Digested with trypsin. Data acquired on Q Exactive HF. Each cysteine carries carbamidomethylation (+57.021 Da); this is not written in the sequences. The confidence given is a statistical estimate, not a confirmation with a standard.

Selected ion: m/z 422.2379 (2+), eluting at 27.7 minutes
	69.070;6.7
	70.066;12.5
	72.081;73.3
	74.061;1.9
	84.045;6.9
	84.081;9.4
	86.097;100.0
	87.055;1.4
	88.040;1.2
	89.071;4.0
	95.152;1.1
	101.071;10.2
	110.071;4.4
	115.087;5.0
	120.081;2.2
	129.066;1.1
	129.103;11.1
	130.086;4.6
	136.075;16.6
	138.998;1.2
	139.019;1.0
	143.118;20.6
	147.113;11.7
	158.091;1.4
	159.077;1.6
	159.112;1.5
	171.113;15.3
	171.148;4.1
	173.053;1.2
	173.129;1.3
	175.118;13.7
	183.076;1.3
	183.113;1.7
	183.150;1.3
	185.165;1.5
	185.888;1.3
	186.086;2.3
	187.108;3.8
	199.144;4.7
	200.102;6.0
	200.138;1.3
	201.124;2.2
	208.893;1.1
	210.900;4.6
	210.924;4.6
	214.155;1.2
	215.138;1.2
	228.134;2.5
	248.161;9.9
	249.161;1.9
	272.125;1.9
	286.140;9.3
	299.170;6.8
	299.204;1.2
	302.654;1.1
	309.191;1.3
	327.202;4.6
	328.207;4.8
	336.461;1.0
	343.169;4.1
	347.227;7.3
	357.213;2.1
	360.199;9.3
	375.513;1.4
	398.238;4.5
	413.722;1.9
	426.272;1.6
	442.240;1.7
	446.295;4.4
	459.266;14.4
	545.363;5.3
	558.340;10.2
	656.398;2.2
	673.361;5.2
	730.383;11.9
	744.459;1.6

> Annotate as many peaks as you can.
175.118 y(1); 360.199 y(3); 459.266 y(4); 558.340 y(5); 673.361 y(6); 730.383 y(7); 171.113 b(2); 286.140 b(3); 158.091 y(1)-NH3; 343.169 y(3)-NH3; 442.240 y(4)-NH3; 143.118 a(2); 413.722 precursor-NH3 2+; 171.148 int VV-CO; 186.086 int GQ; 199.144 int VV; 272.125 int GDV; 72.081 imm(V); 84.045 imm(Q-NH3); 86.097 imm(L/I); 88.040 imm(D); 101.071 imm(Q)

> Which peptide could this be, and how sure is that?
IGDVVGQR
Confidence in the match: 99%
Next best: -